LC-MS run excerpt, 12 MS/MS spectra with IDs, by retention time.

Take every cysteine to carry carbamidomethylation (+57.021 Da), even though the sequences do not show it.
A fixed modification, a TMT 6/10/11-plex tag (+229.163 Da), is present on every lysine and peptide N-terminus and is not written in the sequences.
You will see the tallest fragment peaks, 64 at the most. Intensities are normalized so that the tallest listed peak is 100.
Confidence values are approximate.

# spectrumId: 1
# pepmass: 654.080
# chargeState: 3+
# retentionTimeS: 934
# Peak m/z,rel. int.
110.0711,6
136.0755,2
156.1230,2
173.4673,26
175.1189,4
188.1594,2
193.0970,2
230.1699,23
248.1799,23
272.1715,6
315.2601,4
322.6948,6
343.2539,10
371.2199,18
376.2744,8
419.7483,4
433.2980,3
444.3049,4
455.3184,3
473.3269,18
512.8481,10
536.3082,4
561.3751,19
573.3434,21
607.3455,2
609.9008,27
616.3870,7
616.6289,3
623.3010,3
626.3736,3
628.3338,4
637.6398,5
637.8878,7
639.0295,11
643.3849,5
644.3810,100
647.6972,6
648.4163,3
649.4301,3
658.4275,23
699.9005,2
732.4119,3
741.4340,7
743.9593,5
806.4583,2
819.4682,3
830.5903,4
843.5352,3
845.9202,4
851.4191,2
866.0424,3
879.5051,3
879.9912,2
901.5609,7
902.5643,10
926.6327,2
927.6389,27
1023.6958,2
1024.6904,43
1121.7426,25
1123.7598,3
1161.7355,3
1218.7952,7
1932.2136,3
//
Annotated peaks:
* 230.1699 = intact tag
* 315.2601 = a1
* 343.2539 = b1
* 376.2744 = y1
* 444.3049 = b2
* 455.3184 = y2-H2O
* 473.3269 = y2
* 512.8481 = y5^2+
* 561.3751 = y6^2+
* 573.3434 = b3
* 609.9008 = y7^2+
* 616.3870 = a4
* 626.3736 = b4-H2O
* 644.3810 = b4
* 658.4275 = y8^2+
* 741.4340 = b5
* 743.9593 = b10^2+
* 830.5903 = y3
* 927.6389 = y4
* 1024.6904 = y5
* 1121.7426 = y6
* 1218.7952 = y7
Peptide: LTEAPPPPPKPK at M+1
Confidence: firm
Other candidates: none
Theoretical neutral mass: 1958.2173 Da; Species: Chaetomium thermophilum; Measured neutral mass: 1959.218 Da (M+1 peak)

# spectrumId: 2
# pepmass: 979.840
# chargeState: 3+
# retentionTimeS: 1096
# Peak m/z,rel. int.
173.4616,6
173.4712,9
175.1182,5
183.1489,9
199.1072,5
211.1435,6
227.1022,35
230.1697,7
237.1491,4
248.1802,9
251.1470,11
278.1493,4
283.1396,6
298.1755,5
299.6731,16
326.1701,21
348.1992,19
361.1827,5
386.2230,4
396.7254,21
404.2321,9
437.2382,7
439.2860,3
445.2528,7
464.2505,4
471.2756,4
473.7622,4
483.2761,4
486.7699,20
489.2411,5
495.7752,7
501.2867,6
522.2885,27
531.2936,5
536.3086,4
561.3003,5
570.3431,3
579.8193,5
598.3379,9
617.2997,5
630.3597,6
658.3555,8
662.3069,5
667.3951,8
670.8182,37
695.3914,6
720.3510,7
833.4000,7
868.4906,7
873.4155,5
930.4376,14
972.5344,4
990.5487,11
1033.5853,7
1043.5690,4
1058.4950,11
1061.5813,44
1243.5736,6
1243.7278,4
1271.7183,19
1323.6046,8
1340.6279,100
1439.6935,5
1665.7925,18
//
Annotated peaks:
* 175.1182 = y1
* 183.1489 = internal PL-CO
* 199.1072 = internal PT
* 211.1435 = internal PL
* 227.1022 = internal PE
* 230.1697 = intact tag
* 283.1396 = internal PGQ
* 326.1701 = internal PEV
* 361.1827 = y3
* 386.2230 = b2-H2O
* 404.2321 = b2
* 437.2382 = internal PLPE
* 464.2505 = internal PPPTA
* 483.2761 = b3-H2O
* 489.2411 = y4
* 501.2867 = b3
* 536.3086 = internal PLPEV
* 561.3003 = internal PPPPTA
* 570.3431 = a4
* 598.3379 = b4
* 617.2997 = y5
* 662.3069 = y12-NH3^2+
* 667.3951 = a5
* 670.8182 = y12^2+
* 695.3914 = b5
* 720.3510 = y13^2+
* 833.4000 = y15^2+
* 873.4155 = y7
* 930.4376 = y8
* 972.5344 = b8-H2O
* 990.5487 = b8
* 1033.5853 = a9
* 1043.5690 = b9-H2O
* 1058.4950 = y9
* 1061.5813 = b9
* 1243.5736 = y11
* 1243.7278 = a11
* 1271.7183 = b11
* 1323.6046 = y12-NH3
* 1340.6279 = y12
* 1439.6935 = y13
* 1665.7925 = y15
Peptide: SSPPPPPTAPLPEVPGQQGQQQQGER at M+1
Confidence: firm
Other candidates: none
Theoretical neutral mass: 2935.4991 Da; Species: Chaetomium thermophilum; Measured neutral mass: 2936.498 Da (M+1 peak)

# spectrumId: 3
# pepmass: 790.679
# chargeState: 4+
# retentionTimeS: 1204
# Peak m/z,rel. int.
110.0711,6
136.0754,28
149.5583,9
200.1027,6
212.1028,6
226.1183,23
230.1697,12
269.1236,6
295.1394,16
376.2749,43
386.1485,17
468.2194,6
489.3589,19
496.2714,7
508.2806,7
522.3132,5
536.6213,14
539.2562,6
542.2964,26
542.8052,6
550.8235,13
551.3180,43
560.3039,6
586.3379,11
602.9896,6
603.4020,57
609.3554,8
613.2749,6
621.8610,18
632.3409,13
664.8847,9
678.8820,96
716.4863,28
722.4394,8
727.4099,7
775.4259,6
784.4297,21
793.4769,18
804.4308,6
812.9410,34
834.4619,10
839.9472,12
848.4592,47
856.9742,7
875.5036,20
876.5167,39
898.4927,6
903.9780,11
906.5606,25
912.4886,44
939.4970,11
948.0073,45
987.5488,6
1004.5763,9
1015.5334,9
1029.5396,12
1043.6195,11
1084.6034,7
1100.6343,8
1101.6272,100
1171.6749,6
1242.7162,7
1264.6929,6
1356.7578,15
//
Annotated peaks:
* 110.0711 = immonium H
* 136.0754 = immonium Y
* 200.1027 = internal AQ
* 212.1028 = internal NP
* 226.1183 = internal PQ
* 230.1697 = intact tag
* 269.1236 = internal PNG
* 376.2749 = y1
* 386.1485 = internal PQC
* 468.2194 = internal PNGAQ
* 489.3589 = y2
* 496.2714 = b2
* 522.3132 = b7^2+
* 539.2562 = internal PNGAQA
* 542.2964 = b14^3+
* 542.8052 = y7-NH3^2+
* 550.8235 = b8^2+
* 551.3180 = y7^2+
* 586.3379 = b9^2+
* 603.4020 = y3
* 609.3554 = b3
* 613.2749 = internal PQCIN
* 621.8610 = b10^2+
* 632.3409 = b17^3+
* 678.8820 = b11^2+
* 716.4863 = y4
* 722.4394 = b4
* 727.4099 = b12^2+
* 775.4259 = b13-H2O^2+
* 784.4297 = b13^2+
* 793.4769 = b5
* 804.4308 = b14-NH3^2+
* 812.9410 = b14^2+
* 839.9472 = b15-NH3^2+
* 848.4592 = b15^2+
* 876.5167 = y5
* 903.9780 = b16-NH3^2+
* 906.5606 = b6
* 912.4886 = b16^2+
* 939.4970 = b17-NH3^2+
* 948.0073 = b17^2+
* 987.5488 = y6-NH3
* 1004.5763 = y6
* 1029.5396 = b18^2+
* 1043.6195 = b7
* 1084.6034 = y7-NH3
* 1100.6343 = b8
* 1101.6272 = y7
* 1171.6749 = b9
* 1242.7162 = b10
* 1264.6929 = y8
* 1356.7578 = b11
Peptide: HEIIALHGAANPNGAQAYPQCINIK at M+1
Confidence: firm
Other candidates: none
Theoretical neutral mass: 3157.6861 Da; Species: Chaetomium thermophilum; Measured neutral mass: 3158.687 Da (M+1 peak)

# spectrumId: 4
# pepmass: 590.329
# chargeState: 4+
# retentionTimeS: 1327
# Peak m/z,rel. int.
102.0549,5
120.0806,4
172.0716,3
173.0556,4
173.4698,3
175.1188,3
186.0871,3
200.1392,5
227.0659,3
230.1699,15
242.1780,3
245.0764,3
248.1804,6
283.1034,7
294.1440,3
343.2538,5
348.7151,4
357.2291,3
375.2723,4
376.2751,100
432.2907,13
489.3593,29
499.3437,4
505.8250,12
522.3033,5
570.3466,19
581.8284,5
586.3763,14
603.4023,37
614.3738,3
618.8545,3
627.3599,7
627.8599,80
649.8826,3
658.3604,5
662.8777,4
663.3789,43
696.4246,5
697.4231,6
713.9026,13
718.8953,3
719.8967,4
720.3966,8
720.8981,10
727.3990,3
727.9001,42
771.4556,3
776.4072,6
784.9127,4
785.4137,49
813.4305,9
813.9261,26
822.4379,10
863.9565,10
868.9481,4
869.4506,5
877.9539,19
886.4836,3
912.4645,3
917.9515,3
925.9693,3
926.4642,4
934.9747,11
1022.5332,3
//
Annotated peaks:
* 102.0549 = immonium E
* 120.0806 = immonium F
* 173.0556 = internal DG
* 186.0871 = internal GQ
* 227.0659 = internal ED-H2O
* 230.1699 = intact tag
* 245.0764 = internal ED
* 343.2538 = b1
* 376.2751 = y1
* 432.2907 = b3^2+
* 489.3593 = y2
* 505.8250 = b4^2+
* 570.3466 = b5^2+
* 586.3763 = y3-NH3
* 603.4023 = y3
* 618.8545 = b6-H2O^2+
* 627.8599 = b6^2+
* 663.3789 = b7^2+
* 718.8953 = b8-H2O^2+
* 727.9001 = b8^2+
* 771.4556 = y5-NH3
* 776.4072 = b9-H2O^2+
* 785.4137 = b9^2+
* 813.9261 = b10^2+
* 868.9481 = b11-H2O^2+
* 869.4506 = b11-H2O^2+ M+1
* 877.9539 = b11^2+
* 886.4836 = y6-NH3
* 925.9693 = b12-H2O^2+
* 926.4642 = b12-NH3^2+
* 934.9747 = b12^2+
Peptide: IYKFEDAEDGQNIK at M+1
Confidence: firm
Other candidates: none
Theoretical neutral mass: 2356.2883 Da; Species: Chaetomium thermophilum; Measured neutral mass: 2357.287 Da (M+1 peak)

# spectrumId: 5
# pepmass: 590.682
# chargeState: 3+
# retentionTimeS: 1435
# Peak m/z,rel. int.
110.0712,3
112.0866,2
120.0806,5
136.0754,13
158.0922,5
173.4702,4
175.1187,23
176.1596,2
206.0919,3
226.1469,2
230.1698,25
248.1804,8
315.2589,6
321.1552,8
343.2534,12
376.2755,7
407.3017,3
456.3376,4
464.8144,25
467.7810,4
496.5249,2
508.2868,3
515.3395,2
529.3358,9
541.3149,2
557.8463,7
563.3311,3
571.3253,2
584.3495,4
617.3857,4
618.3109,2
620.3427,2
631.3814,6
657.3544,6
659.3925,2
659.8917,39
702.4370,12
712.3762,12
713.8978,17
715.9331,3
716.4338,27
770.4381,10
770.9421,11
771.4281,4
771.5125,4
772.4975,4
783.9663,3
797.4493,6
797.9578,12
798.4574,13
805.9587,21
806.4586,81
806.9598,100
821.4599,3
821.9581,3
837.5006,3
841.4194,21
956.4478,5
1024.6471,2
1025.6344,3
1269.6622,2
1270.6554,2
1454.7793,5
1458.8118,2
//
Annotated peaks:
* 112.0866 = immonium R-NH3
* 120.0806 = immonium F
* 136.0754 = immonium Y
* 158.0922 = y1-NH3
* 175.1187 = y1
* 230.1698 = intact tag
* 315.2589 = a1
* 321.1552 = y2-NH3
* 343.2534 = b1
* 407.3017 = b3^2+
* 456.3376 = b2
* 464.8144 = b4^2+
* 508.2868 = y4
* 529.3358 = b5^2+
* 557.8463 = b6^2+
* 584.3495 = p-H2O^3+
* 631.3814 = b7^2+
* 657.3544 = y9^2+
* 659.8917 = b8^2+
* 712.3762 = y6
* 713.8978 = y10^2+
* 716.4338 = b9^2+
* 797.9578 = b10^2+
* 798.4574 = b10^2+ M+1
* 841.4194 = y7
* 956.4478 = y8
Peptide: IIKDEGFGLYR at M+1
Confidence: firm
Other candidates: none
Theoretical neutral mass: 1768.0289 Da; Species: Chaetomium thermophilum; Measured neutral mass: 1769.024 Da (M+1 peak)

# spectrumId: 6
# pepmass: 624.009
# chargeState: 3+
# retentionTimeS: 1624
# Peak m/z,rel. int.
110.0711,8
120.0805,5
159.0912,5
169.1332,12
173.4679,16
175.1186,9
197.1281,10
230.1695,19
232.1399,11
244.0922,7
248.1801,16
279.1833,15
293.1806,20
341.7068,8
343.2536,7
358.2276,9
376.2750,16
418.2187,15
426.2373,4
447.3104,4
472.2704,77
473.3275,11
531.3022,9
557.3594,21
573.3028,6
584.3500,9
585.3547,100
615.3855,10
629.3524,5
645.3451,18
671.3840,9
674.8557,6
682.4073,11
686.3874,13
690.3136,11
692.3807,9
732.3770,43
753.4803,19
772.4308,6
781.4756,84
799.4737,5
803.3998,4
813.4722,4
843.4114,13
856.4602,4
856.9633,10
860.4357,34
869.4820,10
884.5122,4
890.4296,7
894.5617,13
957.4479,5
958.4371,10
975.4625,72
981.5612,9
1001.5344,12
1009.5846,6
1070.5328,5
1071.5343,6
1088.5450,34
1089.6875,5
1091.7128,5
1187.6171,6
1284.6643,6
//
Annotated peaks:
* 159.0912 = immonium W
* 169.1332 = internal PV-CO
* 175.1186 = y1
* 197.1281 = internal PV
* 230.1695 = intact tag
* 232.1399 = y2
* 244.0922 = internal DQ
* 358.2276 = b1
* 418.2187 = y3
* 472.2704 = b2
* 531.3022 = y4
* 557.3594 = a3
* 585.3547 = b3
* 645.3451 = y5
* 682.4073 = b4
* 732.3770 = y6
* 753.4803 = a5
* 781.4756 = b5
* 843.4114 = y7-NH3
* 860.4357 = y7
* 894.5617 = b6
* 957.4479 = y8-H2O
* 958.4371 = y8-NH3
* 975.4625 = y8
* 1009.5846 = b7
* 1070.5328 = y9-H2O
* 1071.5343 = y9-H2O M+1
* 1088.5450 = y9
* 1187.6171 = y10
* 1284.6643 = y11
Peptide: QNLPVIDQSNLWGR at M+1
Confidence: firm
Other candidates: none
Theoretical neutral mass: 1868.0107 Da; Species: Chaetomium thermophilum; Measured neutral mass: 1869.005 Da (M+1 peak)

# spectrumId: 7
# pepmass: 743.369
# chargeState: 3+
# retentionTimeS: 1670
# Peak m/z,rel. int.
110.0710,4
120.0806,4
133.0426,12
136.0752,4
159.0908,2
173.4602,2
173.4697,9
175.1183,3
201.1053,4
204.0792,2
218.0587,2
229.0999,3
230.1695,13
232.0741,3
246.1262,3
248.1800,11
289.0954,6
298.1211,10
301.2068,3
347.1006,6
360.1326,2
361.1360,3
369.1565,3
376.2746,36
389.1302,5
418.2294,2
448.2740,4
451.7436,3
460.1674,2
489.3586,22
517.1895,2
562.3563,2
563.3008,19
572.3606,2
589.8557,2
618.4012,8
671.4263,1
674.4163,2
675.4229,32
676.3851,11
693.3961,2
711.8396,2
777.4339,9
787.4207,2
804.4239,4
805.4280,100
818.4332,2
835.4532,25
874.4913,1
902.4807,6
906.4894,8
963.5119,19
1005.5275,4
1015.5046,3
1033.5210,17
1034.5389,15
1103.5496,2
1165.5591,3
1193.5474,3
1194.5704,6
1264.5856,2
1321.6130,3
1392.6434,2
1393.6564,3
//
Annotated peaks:
* 120.0806 = immonium F
* 133.0426 = immonium C(cam)
* 201.1053 = internal PM-CO
* 204.0792 = internal CA-CO
* 218.0587 = internal CG
* 229.0999 = internal PM
* 230.1695 = intact tag
* 232.0741 = internal CA
* 289.0954 = internal CAG
* 301.2068 = b1
* 347.1006 = internal CGE
* 360.1326 = internal CAGA
* 376.2746 = y1
* 389.1302 = internal PMC
* 418.2294 = y5^2+
* 448.2740 = b2
* 460.1674 = internal PMCA
* 489.3586 = y2
* 517.1895 = internal PMCAG
* 563.3008 = b3
* 618.4012 = y3
* 675.4229 = y4
* 676.3851 = b4
* 711.8396 = y11^2+
* 777.4339 = a5
* 787.4207 = b5-H2O
* 805.4280 = b5
* 818.4332 = y5-NH3
* 835.4532 = y5
* 874.4913 = a6
* 902.4807 = b6
* 906.4894 = y6
* 963.5119 = y7
* 1005.5275 = a7
* 1015.5046 = b7-H2O
* 1033.5210 = b7
* 1034.5389 = y8
* 1165.5591 = a8
* 1193.5474 = b8
* 1194.5704 = y9
* 1264.5856 = b9
* 1321.6130 = b10
* 1392.6434 = b11
* 1393.6564 = b11 M+1
Peptide: AFDLEPMCAGACGEIK at M+1
Confidence: firm
Other candidates: none
Theoretical neutral mass: 2226.0889 Da; Species: Chaetomium thermophilum; Measured neutral mass: 2227.085 Da (M+1 peak)

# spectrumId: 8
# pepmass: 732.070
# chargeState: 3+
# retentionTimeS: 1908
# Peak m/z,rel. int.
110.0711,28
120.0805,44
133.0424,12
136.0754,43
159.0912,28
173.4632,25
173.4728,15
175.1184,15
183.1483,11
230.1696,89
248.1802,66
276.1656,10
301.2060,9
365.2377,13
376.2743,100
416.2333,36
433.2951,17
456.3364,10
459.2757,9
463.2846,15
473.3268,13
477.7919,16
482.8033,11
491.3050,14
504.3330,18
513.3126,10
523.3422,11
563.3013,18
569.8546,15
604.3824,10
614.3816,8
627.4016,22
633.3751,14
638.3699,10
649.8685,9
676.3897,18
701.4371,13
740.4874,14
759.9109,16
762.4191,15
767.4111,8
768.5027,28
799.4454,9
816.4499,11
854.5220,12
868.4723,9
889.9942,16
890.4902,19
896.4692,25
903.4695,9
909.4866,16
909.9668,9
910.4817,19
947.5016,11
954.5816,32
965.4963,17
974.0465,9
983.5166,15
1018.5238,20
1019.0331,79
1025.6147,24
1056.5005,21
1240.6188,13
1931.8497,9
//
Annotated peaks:
* 120.0805 = immonium F
* 230.1696 = intact tag
* 376.2743 = y1
* 456.3364 = b2
* 504.3330 = y2
* 627.4016 = b4
* 633.3751 = y3
* 740.4874 = b5
* 762.4191 = y4
* 854.5220 = b6
* 909.4866 = y5
Peptide: ILGNLNADATAFEEQK at M+2
Confidence: firm
Other candidates: none
Theoretical neutral mass: 2191.1890 Da; Species: Chaetomium thermophilum; Measured neutral mass: 2193.188 Da (M+2 peak)

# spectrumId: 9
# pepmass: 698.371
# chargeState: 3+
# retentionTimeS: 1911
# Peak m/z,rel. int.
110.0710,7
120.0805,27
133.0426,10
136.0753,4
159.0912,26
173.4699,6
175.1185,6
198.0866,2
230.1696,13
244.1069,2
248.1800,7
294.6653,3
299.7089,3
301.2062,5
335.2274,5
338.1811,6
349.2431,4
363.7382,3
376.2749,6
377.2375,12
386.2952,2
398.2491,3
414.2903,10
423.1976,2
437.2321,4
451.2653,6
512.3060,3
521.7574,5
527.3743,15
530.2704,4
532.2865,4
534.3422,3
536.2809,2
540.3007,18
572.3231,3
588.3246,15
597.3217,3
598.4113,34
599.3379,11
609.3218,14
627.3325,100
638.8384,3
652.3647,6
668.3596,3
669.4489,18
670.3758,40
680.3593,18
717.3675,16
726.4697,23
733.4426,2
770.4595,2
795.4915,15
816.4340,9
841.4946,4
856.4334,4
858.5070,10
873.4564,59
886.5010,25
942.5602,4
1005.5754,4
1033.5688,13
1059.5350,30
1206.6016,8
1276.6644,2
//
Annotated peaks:
* 110.0710 = immonium H
* 120.0805 = immonium F
* 133.0426 = immonium C(cam)
* 136.0753 = immonium Y
* 159.0912 = immonium W
* 175.1185 = y1
* 230.1696 = intact tag
* 244.1069 = internal WG
* 294.6653 = y4^2+
* 301.2062 = b1
* 338.1811 = y2
* 386.2952 = a2
* 414.2903 = b2
* 423.1976 = internal GVEH
* 437.2321 = y7^2+
* 451.2653 = y3
* 521.7574 = y8-NH3^2+
* 527.3743 = b3
* 530.2704 = y8^2+
* 588.3246 = y4
* 598.4113 = b4
* 669.4489 = b5
* 717.3675 = y5
* 726.4697 = b6
* 816.4340 = y6
* 856.4334 = y7-NH3
* 858.5070 = a7
* 873.4564 = y7
* 886.5010 = b7
* 1005.5754 = a8
* 1033.5688 = b8
* 1059.5350 = y8
* 1206.6016 = y9
* 1276.6644 = b10
Peptide: AILAAGCFWGVEHLYR at M+1
Confidence: firm
Other candidates: none
Theoretical neutral mass: 2091.0927 Da; Species: Chaetomium thermophilum; Measured neutral mass: 2092.091 Da (M+1 peak)

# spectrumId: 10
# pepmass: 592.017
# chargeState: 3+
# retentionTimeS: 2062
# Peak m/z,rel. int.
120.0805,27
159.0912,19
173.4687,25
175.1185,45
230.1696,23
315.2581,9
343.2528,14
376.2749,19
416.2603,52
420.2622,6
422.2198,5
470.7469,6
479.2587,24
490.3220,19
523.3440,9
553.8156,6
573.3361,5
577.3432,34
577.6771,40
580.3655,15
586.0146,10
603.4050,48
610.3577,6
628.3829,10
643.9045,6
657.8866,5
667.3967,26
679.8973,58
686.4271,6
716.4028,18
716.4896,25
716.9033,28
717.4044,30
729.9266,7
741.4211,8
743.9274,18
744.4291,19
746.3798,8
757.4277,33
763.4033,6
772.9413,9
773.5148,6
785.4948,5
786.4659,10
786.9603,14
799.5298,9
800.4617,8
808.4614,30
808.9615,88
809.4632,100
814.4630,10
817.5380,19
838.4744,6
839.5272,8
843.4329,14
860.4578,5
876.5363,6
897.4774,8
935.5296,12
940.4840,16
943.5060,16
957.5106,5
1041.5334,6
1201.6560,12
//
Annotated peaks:
* 120.0805 = immonium F
* 175.1185 = y1
* 230.1696 = intact tag
* 315.2581 = a1
* 343.2528 = b1
* 416.2603 = y3
* 422.2198 = y7-NH3^2+
* 470.7469 = y8-NH3^2+
* 479.2587 = y8^2+
* 490.3220 = b2
* 586.0146 = p-H2O^3+
* 603.4050 = b3
* 716.4028 = y12^2+
* 716.4896 = b4
* 716.9033 = y12^2+ M+1
* 717.4044 = y12^2+ M+2
* 746.3798 = y6-NH3
* 763.4033 = y6
* 799.5298 = b5-H2O
* 817.5380 = b5
* 843.4329 = y7-NH3
* 860.4578 = y7
* 940.4840 = y8-NH3
* 957.5106 = y8
* 1041.5334 = y9-NH3
Peptide: IFLITPPPLDQIR + a sodium ion in place of a proton (+21.982 Da) (site open)
Confidence: good
Other candidates: none
Species: Chaetomium thermophilum; Measured neutral mass: 1773.029 Da

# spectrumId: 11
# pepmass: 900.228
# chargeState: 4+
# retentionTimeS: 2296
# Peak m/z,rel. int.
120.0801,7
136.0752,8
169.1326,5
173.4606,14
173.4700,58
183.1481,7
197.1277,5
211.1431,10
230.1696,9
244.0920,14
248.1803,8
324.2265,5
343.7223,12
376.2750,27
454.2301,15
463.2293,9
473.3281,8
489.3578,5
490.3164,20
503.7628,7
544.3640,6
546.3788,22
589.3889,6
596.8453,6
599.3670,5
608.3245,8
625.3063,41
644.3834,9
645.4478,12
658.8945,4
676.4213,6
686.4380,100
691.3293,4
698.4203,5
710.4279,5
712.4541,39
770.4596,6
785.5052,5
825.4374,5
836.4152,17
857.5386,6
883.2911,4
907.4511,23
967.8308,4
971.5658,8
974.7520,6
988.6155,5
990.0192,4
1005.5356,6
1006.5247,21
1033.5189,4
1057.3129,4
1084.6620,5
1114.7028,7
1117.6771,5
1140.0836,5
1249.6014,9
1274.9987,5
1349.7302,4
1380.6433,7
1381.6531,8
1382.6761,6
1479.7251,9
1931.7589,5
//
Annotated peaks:
* 120.0801 = immonium F
* 136.0752 = immonium Y
* 230.1696 = intact tag
* 324.2265 = internal PLI
* 343.7223 = y4^2+
* 376.2750 = y1
* 490.3164 = y2
* 589.3889 = y3
* 608.3245 = b3
* 686.4380 = y4
* 785.5052 = y5
* 836.4152 = b5
* 907.4511 = b6
* 971.5658 = y7
* 1006.5247 = b7
* 1084.6620 = y8
* 1249.6014 = b9
* 1380.6433 = b10
* 1381.6531 = b10 M+1
* 1479.7251 = b11
Peptide: QYSPMAVNEMVPLIFAGVN[Deamidated]GYLDAVPVNK at M+2
Confidence: good
Other candidates: none
Theoretical neutral mass: 3594.8872 Da; Species: Chaetomium thermophilum; Measured neutral mass: 3596.883 Da (M+2 peak)

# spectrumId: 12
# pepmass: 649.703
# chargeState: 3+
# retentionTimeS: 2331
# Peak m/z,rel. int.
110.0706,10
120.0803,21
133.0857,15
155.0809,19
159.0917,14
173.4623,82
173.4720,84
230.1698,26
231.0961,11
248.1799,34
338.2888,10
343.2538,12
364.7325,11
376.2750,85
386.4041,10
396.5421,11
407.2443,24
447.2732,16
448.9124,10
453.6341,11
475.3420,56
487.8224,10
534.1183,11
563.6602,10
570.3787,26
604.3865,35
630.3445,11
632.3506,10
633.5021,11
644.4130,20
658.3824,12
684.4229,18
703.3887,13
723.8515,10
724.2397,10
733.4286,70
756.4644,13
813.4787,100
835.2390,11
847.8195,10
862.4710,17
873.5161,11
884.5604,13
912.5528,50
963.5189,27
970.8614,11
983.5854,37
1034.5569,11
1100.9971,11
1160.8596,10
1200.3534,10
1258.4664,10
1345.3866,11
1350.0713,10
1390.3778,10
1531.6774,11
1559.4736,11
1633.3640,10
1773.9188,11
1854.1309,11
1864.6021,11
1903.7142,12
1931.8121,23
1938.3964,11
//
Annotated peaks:
* 159.0917 = immonium W
* 230.1698 = intact tag
* 231.0961 = internal TE
* 343.2538 = b1
* 376.2750 = y1
* 475.3420 = y2
* 570.3787 = b3
* 604.3865 = y3
* 733.4286 = y4
* 756.4644 = b4
* 813.4787 = b5
* 862.4710 = y5
* 884.5604 = a6
* 912.5528 = b6
* 963.5189 = y6
* 983.5854 = b7
* 1034.5569 = y7
Peptide: IINWGVATEEEVK at M+1
Confidence: firm
Other candidates: none
Theoretical neutral mass: 1945.0926 Da; Species: Chaetomium thermophilum; Measured neutral mass: 1946.087 Da (M+1 peak)

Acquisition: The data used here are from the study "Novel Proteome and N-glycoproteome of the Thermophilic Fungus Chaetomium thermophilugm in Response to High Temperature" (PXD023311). Material from Thermochaetoides thermophila was analysed. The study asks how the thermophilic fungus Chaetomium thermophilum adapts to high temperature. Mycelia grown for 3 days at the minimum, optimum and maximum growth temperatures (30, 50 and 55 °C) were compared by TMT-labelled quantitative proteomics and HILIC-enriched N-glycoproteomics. Sample conditions: strain: CGMCC 3.17990; material: mycelium; medium: CCM medium; time: 3 days growth; temperature: 30, 50 and 55 °C mixed in one TMT set; fraction: 15. Enzyme: trypsin. The instrument was Q Exactive Plus, and the fragmentation method was HCD.